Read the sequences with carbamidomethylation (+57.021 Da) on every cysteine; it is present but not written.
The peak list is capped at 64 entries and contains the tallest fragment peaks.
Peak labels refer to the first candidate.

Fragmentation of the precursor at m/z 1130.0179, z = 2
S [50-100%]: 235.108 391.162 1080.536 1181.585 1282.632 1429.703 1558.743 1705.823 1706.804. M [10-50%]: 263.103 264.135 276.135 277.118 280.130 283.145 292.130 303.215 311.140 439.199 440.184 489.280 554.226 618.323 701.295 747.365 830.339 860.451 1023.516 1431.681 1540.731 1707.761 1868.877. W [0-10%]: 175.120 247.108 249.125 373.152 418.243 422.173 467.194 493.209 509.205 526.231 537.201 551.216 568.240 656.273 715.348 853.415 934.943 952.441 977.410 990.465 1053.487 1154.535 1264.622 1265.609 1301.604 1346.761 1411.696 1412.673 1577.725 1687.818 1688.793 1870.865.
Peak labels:
y2 +RK	303.215
y3 +D	418.243
y4 +A	489.280
y5 +E	618.323
y6 +E	747.365
y7 +L	860.451
y8 +Y	1023.516
y9 +G	1080.536
y10 +T	1181.585
y11 +T	1282.632
y12 +F	1429.703
y12²⁺	715.348
y13 +E	1558.743
y14 +F	1705.823
y14²⁺	853.415
y15 +Y	1868.877
y15²⁺	934.943
b2 +DF	263.103
b3 +Q	391.162
b4 +Y	554.226
b5 +F	701.295
b6 +E	830.339
b7 +F	977.410
y11-H2O	1264.622
y11-NH3	1265.609
y12-H2O	1411.696
y12-NH3	1412.673
y13-H2O	1540.731
y14-NH3	1688.793
y16-NH3²⁺	990.465
b3-H2O	373.152
b4-NH3	537.201
a2	235.108
a4	526.231
int(FT)	249.125
int(QY-CO)	264.135
int(FQ)	276.135
int(FE)	277.118
int(YF-CO)	283.145
int(QY)	292.130
int(YF)	311.140
int(YFE-H2O)	422.173
int(FQY)	439.199
int(YFE)	440.184
int(QYFE)	568.240
Proposed peptide: DFQYFEFTTGYLEEADRK, 0.99
Mods: none
Theoretical neutral mass: 2258.0168 Da
Mass error: +2.0 ppm
Intensity explained: 83%
Cleavages seen: 15 of 17
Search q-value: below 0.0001
Residues whose order the peaks leave open: D1-F2, R17-K18

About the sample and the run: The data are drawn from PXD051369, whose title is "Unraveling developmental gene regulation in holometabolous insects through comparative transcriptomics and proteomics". The sample comes from Bombyx mori. Conditions of this sample: material: whole animal; time: pupa, day 3 post-pupation; stage: pupa. The digest was prepared with trypsin. MS instrument: Orbitrap Exploris 480 | fragmentation: HCD.